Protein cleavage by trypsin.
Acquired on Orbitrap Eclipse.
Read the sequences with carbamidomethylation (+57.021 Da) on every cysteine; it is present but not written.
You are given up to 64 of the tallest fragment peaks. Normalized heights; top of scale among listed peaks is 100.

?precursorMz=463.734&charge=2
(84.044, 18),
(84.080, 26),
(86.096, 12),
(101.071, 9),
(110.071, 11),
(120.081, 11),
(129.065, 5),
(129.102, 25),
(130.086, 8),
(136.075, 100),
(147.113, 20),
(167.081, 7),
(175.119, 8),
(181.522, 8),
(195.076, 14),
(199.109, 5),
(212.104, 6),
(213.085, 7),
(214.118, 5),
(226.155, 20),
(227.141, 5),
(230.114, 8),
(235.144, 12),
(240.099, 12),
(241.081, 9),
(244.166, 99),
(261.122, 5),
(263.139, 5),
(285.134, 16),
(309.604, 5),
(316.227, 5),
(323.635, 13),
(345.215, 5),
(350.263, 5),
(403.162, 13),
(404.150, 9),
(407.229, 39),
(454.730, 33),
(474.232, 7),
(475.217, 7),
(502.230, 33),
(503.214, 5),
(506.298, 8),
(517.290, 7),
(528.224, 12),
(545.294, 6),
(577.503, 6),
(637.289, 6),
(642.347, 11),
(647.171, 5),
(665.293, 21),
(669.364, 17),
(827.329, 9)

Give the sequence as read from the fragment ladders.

The precursor's neutral mass is 925.453 Da, given m/z 463.734 and charge 2+.

y ions read from the C-terminal end; the starting point is water plus a proton (19.018):
y1 147.113: +128.095 = K
y2 244.166: +97.053 = P
y3 407.229: +163.063 = Y
y4 506.298: +99.069 = V
y5 669.364: +163.066 = Y
Delta mass, final y ion to intact peptide (MH+): 257.10 = a gap consistent with A + W, or C(+57.02) + P, or E + Q

Putting the steps together: [257.10 Da]YVYPK. This is not a full sequence.

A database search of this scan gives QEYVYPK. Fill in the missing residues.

257.10: QE, 257.101 by calculation
Calculated mass 925.455 Da; observed 925.453 Da.

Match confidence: 0.99
Peak labels: imm. E-H2O = 84.044, imm. K-NH3 = 84.080, a1 = 101.071, y1-H2O = 129.102, y1-NH3 = 130.086, imm. Y = 136.075, y1 = 147.113, y2-H2O = 226.155, y2-NH3 = 227.141, a2 = 230.114, internal-YV-CO = 235.144, b2-H2O = 240.099, b2-NH3 = 241.081, y2 = 244.166, internal-YP = 261.122, internal-YV = 263.139, b3-H2O = 403.162, b3-NH3 = 404.150, y3 = 407.229, precursor-H2O^2 = 454.730, b4-H2O = 502.230, b4-NH3 = 503.214, y4 = 506.298, b5-H2O = 665.293, y5 = 669.364